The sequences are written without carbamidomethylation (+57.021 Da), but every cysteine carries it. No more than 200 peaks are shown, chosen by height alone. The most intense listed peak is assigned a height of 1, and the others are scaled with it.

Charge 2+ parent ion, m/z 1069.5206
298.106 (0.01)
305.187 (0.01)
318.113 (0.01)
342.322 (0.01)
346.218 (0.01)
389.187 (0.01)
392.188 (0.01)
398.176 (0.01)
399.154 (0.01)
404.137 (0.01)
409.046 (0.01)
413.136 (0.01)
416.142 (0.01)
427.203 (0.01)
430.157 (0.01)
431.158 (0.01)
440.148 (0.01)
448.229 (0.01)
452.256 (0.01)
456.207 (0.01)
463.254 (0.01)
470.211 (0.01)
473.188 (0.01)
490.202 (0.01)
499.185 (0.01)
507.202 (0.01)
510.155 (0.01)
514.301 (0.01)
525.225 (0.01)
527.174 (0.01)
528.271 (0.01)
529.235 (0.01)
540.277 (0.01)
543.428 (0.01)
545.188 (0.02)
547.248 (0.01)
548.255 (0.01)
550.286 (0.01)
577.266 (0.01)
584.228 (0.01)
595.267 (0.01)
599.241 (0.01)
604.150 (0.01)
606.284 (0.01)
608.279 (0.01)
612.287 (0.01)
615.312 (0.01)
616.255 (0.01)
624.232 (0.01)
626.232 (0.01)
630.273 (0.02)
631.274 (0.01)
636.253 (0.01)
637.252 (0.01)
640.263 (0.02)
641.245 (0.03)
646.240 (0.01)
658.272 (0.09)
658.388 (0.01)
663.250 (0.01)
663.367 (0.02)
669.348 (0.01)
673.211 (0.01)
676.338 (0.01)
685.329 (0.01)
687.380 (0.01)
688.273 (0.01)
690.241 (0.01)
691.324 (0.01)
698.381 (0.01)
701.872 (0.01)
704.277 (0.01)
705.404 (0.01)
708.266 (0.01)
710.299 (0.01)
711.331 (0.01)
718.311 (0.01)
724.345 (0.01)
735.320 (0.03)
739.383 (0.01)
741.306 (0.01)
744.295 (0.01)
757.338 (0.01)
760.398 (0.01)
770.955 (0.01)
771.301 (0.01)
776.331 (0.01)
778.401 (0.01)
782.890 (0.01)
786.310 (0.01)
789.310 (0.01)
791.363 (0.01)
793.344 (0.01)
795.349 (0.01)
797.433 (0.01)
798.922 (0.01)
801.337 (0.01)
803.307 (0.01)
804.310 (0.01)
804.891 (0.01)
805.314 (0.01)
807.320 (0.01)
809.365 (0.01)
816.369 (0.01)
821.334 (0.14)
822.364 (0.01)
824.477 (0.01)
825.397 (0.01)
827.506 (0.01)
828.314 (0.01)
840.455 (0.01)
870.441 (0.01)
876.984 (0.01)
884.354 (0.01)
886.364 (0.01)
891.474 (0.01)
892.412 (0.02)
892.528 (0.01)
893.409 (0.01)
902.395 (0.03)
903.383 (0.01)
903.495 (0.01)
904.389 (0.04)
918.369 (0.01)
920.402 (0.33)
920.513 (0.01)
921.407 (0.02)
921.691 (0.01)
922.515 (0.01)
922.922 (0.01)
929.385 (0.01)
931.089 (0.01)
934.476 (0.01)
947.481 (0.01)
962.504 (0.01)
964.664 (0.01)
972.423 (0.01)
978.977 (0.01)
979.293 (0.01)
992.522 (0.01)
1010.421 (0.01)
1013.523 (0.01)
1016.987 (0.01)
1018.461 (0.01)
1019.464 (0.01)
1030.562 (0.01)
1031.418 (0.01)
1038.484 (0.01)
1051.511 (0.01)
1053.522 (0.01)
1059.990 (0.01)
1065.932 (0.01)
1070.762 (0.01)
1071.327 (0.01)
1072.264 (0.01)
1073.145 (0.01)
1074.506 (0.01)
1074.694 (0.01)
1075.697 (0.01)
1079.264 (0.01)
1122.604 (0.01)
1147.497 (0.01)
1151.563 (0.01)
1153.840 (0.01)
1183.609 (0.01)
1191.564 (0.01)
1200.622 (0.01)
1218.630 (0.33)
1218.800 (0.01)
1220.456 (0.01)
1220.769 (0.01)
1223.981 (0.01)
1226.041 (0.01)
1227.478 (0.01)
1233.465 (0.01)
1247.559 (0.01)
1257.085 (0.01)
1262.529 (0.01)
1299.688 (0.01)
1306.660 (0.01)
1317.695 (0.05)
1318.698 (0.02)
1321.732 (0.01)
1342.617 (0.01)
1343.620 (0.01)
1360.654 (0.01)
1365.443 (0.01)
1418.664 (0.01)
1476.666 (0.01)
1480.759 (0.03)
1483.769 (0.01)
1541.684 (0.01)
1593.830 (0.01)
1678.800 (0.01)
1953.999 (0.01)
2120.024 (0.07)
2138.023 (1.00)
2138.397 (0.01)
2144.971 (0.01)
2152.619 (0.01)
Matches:
- GQEDDIYVPETIDLSGTASK (highly likely, 90%)
Mods: none | Chemical formula: C91H144N22O37 | Theoretical neutral mass: 2137.0063 Da | Precursor mass error: +9.5 ppm | Explained intensity: 78% | Bond coverage: 12 of 19 | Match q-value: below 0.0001
Labelled peaks:
298.11 b3-NH3
305.19 y3
413.14 b4-NH3
430.16 b4
431.16 b4 M+1
463.25 y5
473.19 internal EDDI
527.17 b5-H2O
545.19 b5
550.29 y6
630.27 a6
631.27 a6 M+1
640.26 b6-H2O
641.25 b6-NH3
658.27 b6
663.37 y7
669.35 internal PETIDL
778.40 y8
793.34 a7
797.43 y15(2+)
821.33 b7
891.47 y9
892.41 a8
893.41 a8 M+1
902.40 b8-H2O
903.38 b8-NH3
920.40 b8
921.41 b8 M+1
992.52 y10
1200.62 y12-H2O
1218.63 y12
1247.56 b11
1299.69 y13-H2O
1317.70 y13
1318.70 y13 M+1
1342.62 b12-H2O
1343.62 b12-H2O M+1
1480.76 y14
1593.83 y15
2138.02 precursor

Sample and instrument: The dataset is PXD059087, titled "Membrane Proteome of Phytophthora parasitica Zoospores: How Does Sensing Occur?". Sample organism: Phytophthora nicotianae. The study asks which membrane proteins of Phytophthora parasitica zoospores could mediate environmental sensing, and whether they are polarized between flagella and cell body. Flagella and cell bodies were separated by vortexing, enriched for membrane proteins, gel-fractionated into bands and analysed by label-free LC-MS/MS in four biological replicates per fraction. Recorded for this sample: material: zoospore flagella membrane fraction; time: zoospore stage; medium: V8 liquid medium, then 2% water agar for 7 days, zoospores released in water; extract: membrane-enriched (Mem-PER), SDS-PAGE gel band in-gel tryptic digest. The protease here was trypsin. Instrument for these spectra: timsTOF Pro.